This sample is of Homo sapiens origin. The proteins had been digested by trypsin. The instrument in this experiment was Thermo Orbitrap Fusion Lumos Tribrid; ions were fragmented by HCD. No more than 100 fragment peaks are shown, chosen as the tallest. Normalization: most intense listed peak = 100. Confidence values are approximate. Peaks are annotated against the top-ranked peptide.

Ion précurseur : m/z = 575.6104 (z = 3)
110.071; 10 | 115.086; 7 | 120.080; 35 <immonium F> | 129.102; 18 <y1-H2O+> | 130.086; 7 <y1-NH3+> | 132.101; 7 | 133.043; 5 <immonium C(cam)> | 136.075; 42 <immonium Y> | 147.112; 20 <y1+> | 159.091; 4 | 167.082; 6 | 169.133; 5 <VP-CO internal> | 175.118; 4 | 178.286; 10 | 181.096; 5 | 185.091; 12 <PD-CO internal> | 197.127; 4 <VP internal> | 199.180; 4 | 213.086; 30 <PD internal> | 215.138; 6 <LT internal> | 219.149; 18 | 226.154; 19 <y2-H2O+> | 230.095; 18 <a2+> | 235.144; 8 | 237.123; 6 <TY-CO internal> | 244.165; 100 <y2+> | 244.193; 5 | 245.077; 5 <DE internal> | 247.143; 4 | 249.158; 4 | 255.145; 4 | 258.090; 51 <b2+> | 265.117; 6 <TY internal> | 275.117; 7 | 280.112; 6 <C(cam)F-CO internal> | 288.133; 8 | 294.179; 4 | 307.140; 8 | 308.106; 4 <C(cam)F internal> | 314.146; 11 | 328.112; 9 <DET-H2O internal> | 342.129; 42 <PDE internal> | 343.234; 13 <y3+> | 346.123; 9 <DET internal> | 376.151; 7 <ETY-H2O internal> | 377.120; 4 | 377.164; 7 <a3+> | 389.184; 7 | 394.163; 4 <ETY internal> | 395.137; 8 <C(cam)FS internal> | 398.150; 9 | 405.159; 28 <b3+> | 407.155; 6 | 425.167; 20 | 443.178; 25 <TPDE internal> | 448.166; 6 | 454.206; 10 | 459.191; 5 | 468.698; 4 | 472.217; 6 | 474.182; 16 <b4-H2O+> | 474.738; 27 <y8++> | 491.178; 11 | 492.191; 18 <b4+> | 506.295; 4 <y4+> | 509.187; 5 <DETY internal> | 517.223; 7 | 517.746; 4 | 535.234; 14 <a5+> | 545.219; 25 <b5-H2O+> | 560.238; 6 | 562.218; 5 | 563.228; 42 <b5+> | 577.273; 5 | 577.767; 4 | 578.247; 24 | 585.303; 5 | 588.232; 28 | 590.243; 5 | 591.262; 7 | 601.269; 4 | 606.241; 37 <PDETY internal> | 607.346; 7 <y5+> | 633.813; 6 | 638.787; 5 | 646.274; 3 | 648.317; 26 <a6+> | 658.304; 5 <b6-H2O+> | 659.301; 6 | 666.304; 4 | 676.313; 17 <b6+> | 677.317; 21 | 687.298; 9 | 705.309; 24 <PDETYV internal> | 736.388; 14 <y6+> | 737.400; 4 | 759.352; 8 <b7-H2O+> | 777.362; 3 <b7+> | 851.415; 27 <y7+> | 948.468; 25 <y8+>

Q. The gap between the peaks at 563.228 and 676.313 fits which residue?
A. With a residue mass of 113.084, leucine or isoleucine (L/I) matches the gap of 113.085.

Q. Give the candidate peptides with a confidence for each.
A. PC(cam)FSALTPDETYVPK (confident, 99%)

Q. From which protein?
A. Albumin (ALB, P02769, Bos taurus), residues 509 to 523.

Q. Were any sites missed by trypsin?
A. Zero missed sites.

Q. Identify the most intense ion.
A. The ion y2+ accounts for m/z 244.165: the last 2 residues (PK), charge 1+.